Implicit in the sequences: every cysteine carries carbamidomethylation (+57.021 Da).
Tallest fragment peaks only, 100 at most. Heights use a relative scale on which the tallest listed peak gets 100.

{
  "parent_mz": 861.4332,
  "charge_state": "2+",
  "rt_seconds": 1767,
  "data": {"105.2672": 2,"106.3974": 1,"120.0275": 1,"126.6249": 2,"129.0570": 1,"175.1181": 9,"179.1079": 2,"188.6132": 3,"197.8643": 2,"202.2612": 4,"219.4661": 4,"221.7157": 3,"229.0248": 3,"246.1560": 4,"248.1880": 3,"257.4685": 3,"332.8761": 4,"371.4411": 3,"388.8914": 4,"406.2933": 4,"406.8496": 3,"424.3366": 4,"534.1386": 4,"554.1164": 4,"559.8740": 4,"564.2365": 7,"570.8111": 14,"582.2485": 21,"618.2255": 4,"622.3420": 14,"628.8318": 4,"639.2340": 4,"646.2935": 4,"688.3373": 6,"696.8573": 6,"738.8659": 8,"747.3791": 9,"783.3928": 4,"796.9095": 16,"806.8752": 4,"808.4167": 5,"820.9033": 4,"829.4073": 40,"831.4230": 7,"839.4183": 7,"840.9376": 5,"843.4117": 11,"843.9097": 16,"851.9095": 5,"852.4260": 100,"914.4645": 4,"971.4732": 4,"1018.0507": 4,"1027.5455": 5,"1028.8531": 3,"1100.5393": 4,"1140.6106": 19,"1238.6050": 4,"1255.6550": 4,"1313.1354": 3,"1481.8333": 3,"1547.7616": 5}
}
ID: EVTHDLLYEGYRAR (confident)
Elemental formula: C76H116N22O24; Cleavages seen: 11 of 13
Annotation: 175.12 y1 | 246.16 y2 | 622.34 y5 | 914.46 y7 | 1027.55 y8 | 1140.61 y9 | 570.81 y9 2+ | 1255.66 y10 | 696.86 y11 2+ | 747.38 y12 2+ | 796.91 y13 2+ | 582.25 b5 | 808.42 b7 | 971.47 b8 | 1100.54 b9 | 738.87 b12 2+ | 1547.76 b13 | 1238.61 y10-NH3 | 688.34 y11-NH3 2+ | 564.24 b5-H2O | 852.43 parent-H2O 2+

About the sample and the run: Peptides were fragmented with HCD. No biological sample was used; the peptides were synthesised.